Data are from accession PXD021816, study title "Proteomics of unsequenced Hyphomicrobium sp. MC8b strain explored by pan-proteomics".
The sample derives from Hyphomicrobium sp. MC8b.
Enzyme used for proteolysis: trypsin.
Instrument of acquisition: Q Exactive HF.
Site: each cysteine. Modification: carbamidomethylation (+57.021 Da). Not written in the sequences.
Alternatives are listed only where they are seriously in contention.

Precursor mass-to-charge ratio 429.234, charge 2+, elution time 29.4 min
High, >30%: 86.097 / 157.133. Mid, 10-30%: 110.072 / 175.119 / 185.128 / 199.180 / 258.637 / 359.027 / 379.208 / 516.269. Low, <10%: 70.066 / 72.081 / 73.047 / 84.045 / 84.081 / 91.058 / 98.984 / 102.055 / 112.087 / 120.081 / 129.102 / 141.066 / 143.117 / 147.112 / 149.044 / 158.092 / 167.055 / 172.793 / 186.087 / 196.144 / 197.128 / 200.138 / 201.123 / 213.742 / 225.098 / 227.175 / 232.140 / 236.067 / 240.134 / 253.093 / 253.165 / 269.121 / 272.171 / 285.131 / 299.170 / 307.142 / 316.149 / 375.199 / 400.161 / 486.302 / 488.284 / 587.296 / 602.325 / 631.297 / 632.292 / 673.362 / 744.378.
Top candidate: LLDHFGR, probability 0.99
Intensity explained: 61%
Cleavages seen: 6 of 6
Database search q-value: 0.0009
Neutral mass: 856.453 Da
Fragment ions:
  86.10 immonium L/I
  110.07 immonium H
  112.09 immonium R-NH3
  120.08 immonium F
  158.09 y1-NH3
  175.12 y1
  199.18 a2
  225.10 int(DH-CO)
  227.18 b2
  232.14 y2
  240.13 b4++
  253.09 int(DH)
  258.64 y4++
  307.14 y5-H2O++
  316.15 y5++
  379.21 y3
  400.16 int(DHF)
  516.27 y4
  631.30 y5
  744.38 y6